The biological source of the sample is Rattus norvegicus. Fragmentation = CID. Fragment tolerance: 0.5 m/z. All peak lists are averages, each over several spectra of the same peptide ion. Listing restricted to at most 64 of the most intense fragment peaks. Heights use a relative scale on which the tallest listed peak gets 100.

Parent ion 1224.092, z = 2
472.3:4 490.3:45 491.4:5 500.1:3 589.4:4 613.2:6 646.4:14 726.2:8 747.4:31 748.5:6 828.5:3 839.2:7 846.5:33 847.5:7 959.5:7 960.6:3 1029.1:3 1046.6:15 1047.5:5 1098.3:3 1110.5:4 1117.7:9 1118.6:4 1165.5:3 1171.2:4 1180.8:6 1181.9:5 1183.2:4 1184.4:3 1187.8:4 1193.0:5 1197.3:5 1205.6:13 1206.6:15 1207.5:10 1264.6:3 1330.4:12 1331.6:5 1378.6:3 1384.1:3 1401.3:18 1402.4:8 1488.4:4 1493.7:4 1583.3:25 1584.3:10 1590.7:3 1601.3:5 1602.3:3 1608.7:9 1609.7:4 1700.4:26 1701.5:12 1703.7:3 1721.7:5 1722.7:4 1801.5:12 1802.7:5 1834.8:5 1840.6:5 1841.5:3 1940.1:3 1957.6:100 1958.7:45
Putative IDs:
1. Q[-17.0265]AADMILLDDNFASIVTGVEEGR: 99%
Monoisotopic mass: 2446.1686 Da | Explained intensity: 69%
Peak labels:
ion	m/z
y4	490.3
y4+i	491.4
b5	500.1
y5	589.4
b6	613.2
y6	646.4
b7	726.2
y7	747.4
y7+i	748.5
y8-H2O	828.5
b8	839.2
y8	846.5
y8+i	847.5
y9	959.5
y9+i	960.6
y10	1046.6
y10+i	1047.5
y11	1117.7
y11+i	1118.6
b11-H2O	1165.5
y12	1264.6
b12	1330.4
b12+i	1331.6
y13	1378.6
b13	1401.3
b13+i	1402.4
y14	1493.7
y15-H2O	1590.7
y15	1608.7
y15+i	1609.7
y16-H2O	1703.7
y16	1721.7
y16+i	1722.7
y17	1834.8
b19	1957.6
b19+i	1958.7